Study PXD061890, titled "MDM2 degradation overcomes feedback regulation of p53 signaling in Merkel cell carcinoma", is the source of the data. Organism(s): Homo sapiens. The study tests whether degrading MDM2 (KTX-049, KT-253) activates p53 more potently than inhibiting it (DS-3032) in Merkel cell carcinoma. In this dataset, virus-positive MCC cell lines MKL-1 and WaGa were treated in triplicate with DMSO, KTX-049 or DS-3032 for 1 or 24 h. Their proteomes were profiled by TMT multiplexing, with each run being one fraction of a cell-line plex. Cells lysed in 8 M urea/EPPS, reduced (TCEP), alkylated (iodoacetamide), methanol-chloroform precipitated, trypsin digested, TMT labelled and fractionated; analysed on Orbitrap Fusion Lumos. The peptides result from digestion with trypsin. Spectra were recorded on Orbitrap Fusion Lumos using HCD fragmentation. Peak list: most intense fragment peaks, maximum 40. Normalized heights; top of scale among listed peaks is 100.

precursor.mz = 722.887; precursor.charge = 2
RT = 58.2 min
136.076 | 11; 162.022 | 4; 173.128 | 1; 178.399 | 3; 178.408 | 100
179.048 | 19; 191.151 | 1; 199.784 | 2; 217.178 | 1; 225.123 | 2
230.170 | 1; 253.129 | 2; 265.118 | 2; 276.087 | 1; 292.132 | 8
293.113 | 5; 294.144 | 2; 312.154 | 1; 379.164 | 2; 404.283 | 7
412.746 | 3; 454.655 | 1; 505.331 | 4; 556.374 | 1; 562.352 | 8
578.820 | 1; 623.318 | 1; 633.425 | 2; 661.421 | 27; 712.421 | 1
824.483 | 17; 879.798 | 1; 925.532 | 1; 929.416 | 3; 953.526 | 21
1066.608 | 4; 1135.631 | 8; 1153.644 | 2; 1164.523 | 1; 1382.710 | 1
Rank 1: [TMTpro]-VTGVYELSLC[Carbamidomethyl] (near certain)
Elemental formula: C58[13C]7H106N12[15N]2O20S
Bonds covered: 9 of 9
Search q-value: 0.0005
From protein: Kinesin-like protein KIF1A (KIF1A, Q12756)
Taxon: Homo sapiens
Precursor neutral mass: 1443.759 Da
Annotated peaks: b4 661.421, b6 953.526, y1 179.048, b5 824.483, imm Y 136.076, b8-H2O 1135.631, y2 292.132, b3 562.352, b1 404.283, int. YE 293.113, b2 505.331, b7 1066.608, b8 1153.644, a4 633.425, int. YE-CO 265.118, y3 379.164, a6 925.532